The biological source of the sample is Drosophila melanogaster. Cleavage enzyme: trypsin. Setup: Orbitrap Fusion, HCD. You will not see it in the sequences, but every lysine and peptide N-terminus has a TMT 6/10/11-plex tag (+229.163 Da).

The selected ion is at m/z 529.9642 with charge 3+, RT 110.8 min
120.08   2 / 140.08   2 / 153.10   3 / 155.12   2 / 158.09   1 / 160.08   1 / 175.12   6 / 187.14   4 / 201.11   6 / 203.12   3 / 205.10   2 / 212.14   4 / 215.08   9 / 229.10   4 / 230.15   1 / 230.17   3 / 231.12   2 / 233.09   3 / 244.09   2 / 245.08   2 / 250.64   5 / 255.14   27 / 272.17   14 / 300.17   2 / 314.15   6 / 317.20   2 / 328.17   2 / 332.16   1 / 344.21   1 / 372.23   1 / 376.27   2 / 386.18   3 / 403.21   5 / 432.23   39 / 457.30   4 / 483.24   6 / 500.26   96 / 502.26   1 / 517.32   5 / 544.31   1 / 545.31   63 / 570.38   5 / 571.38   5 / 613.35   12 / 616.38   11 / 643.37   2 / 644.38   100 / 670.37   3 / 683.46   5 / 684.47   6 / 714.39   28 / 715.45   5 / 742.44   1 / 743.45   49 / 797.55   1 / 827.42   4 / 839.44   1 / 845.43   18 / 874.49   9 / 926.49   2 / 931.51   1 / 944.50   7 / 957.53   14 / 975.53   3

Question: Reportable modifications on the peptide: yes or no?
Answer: No reportable modification.

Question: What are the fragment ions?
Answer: 644.38 -> b4, 500.26 -> y4, 545.31 -> b3, 743.45 -> b5, 432.23 -> b2, 714.39 -> y6, 255.14 -> y2-NH3, 845.43 -> y7, 957.53 -> b7-H2O, 272.17 -> y2, 613.35 -> y5, 616.38 -> a4, 215.08 -> int. MT-H2O, 874.49 -> b6, 944.50 -> y8, 314.15 -> int. VMT-H2O, 483.24 -> y4-NH3, 201.11 -> int. PM-CO, 175.12 -> y1, 403.21 -> y3, 250.64 -> y4^2+, 517.32 -> a3, 715.45 -> a5, 229.10 -> int. PM, 827.42 -> y7-H2O, 230.17 -> whole tag, 203.12 -> int. VM-CO, 975.53 -> b7, 386.18 -> y3-NH3, 233.09 -> int. MT, 231.12 -> int. VM, 317.20 -> b1, 926.49 -> y8-H2O, 205.10 -> int. MT-CO, 332.16 -> int. VMT, 158.09 -> y1-NH3

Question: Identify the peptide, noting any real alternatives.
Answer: SDLVVMTLPMPR
Chance of being right: 99%
Alternatives: none close

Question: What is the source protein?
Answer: Sodium chloride cotransporter 69, isoform E (Ncc69, M9PI37), residues 1158 to 1169.

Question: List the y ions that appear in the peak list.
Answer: y1, y2, y3, y4, y5, y6, y7 and y8.

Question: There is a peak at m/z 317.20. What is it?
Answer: The ion observed at m/z 317.20 is b1. It represents the first residue (S), charge 1+.

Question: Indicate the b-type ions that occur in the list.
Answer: b1, b2, b3, b4, b5, b6 and b7.